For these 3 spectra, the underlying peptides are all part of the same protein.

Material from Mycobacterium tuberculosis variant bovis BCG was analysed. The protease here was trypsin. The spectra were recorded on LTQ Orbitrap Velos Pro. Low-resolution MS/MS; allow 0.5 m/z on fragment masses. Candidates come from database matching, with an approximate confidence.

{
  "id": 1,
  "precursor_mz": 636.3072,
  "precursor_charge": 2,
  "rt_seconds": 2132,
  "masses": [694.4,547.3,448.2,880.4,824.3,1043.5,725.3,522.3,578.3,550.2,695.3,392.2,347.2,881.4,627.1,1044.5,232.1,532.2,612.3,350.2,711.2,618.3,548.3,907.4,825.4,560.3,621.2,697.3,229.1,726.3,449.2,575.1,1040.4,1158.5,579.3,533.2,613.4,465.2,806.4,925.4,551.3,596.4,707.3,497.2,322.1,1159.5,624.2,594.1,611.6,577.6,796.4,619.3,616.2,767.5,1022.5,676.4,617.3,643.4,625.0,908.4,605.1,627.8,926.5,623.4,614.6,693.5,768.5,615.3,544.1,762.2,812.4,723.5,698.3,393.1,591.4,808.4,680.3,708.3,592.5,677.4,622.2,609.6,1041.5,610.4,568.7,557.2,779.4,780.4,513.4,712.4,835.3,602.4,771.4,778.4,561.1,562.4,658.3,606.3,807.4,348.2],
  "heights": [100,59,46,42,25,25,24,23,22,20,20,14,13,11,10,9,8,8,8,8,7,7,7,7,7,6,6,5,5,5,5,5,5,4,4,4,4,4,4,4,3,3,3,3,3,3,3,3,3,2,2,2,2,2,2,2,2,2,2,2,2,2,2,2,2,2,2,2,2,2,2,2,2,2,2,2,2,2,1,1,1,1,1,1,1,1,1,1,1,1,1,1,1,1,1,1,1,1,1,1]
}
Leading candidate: IDYWFVTDGR
Confidence: confident
What each peak is:
232.1,y2+
347.2,y3+
448.2,y4+
547.3,y5+
694.4,y6+
880.4,y7+
1043.5,y8+
522.3,y8++
1158.5,y9+
229.1,b2+
392.2,b3+
578.3,b4+
725.3,b5+
824.3,b6+
925.4,b7+
1040.4,b8+
676.4,y6-H2O+
560.3,b4-H2O+
707.3,b5-H2O+
806.4,b6-H2O+
907.4,b7-H2O+
1022.5,b8-H2O+
550.2,a4+
697.3,a5+
796.4,a6+
627.1,parent-H2O++
393.1,b3+ M+1
449.2,y4+ M+1
548.3,y5+ M+1
561.1,b4-H2O+ M+1
579.3,b4+ M+1
695.3,y6+ M+1
708.3,b5-H2O+ M+1
726.3,b5+ M+1
807.4,b6-H2O+ M+1
825.4,b6+ M+1
881.4,y7+ M+1
908.4,b7-H2O+ M+1
926.5,b7+ M+1
1041.5,b8+ M+1
1044.5,y8+ M+1
1159.5,y9+ M+1

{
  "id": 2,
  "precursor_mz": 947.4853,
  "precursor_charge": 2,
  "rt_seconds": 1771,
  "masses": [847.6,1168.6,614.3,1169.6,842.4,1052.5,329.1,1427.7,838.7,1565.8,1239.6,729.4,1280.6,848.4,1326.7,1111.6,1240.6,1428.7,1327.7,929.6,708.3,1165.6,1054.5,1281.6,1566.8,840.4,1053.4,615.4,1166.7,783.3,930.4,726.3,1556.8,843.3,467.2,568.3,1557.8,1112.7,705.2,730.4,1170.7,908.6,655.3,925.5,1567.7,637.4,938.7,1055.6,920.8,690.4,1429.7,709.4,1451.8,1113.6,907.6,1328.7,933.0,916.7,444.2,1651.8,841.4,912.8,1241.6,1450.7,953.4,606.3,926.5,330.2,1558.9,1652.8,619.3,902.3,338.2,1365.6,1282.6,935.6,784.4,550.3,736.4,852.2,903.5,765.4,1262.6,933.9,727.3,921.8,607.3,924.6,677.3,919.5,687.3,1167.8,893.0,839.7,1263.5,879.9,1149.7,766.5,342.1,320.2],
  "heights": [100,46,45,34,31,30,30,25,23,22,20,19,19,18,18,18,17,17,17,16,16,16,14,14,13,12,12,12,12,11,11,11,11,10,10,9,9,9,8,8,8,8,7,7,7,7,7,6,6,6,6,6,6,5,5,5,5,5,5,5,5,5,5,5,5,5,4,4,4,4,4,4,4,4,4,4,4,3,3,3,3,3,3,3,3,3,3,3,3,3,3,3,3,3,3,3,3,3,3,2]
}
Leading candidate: TVHETSAGGLVIDGIDGPR
Confidence: confident
What each peak is:
329.1,y3+
444.2,y4+
614.3,y6+
729.4,y7+
842.4,y8+
1054.5,y10+
1111.6,y11+
1168.6,y12+
1239.6,y13+
1326.7,y14+
1427.7,y15+
1556.8,y16+
847.6,y17++
338.2,b3+
467.2,b4+
568.3,b5+
655.3,b6+
726.3,b7+
783.3,b8+
840.4,b9+
953.4,b10+
1052.5,b11+
1165.6,b12+
1280.6,b13+
1450.7,b15+
1565.8,b16+
320.2,b3-H2O+
550.3,b5-H2O+
637.4,b6-H2O+
708.3,b7-H2O+
765.4,b8-H2O+
1262.6,b13-H2O+
925.5,a10+
615.4,y6+ M+1
709.4,b7-H2O+ M+1
727.3,b7+ M+1
730.4,y7+ M+1
784.4,b8+ M+1
841.4,b9+ M+1
843.3,y8+ M+1
1053.4,b11+ M+1
1055.6,y10+ M+1
1112.7,y11+ M+1
1166.7,b12+ M+1
1169.6,y12+ M+1
1240.6,y13+ M+1
1263.5,b13-H2O+ M+1
1281.6,b13+ M+1
1327.7,y14+ M+1
1428.7,y15+ M+1
1557.8,y16+ M+1
1566.8,b16+ M+1

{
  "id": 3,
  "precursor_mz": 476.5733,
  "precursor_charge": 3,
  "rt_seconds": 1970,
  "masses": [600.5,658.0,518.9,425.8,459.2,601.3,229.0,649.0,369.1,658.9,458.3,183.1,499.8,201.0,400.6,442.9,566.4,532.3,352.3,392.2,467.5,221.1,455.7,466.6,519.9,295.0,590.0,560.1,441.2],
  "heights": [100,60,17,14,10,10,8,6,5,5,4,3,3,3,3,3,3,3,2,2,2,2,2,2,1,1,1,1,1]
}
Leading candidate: IDYWFVTDGRR
Confidence: confident
What each peak is:
352.3,y6++
425.8,y7++
518.9,y8++
600.5,y9++
658.0,y10++
229.0,b2+
392.2,b3+
201.0,a2+

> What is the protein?
Putative mutator protein MutT4 (mutT4, P9WIX7).

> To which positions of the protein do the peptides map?
TVHETSAGGLVIDGIDGPR (61-79), IDYWFVTDGR (136-145), IDYWFVTDGRR (136-146).

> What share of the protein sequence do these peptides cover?
12% coverage, from 30 of 248 residues.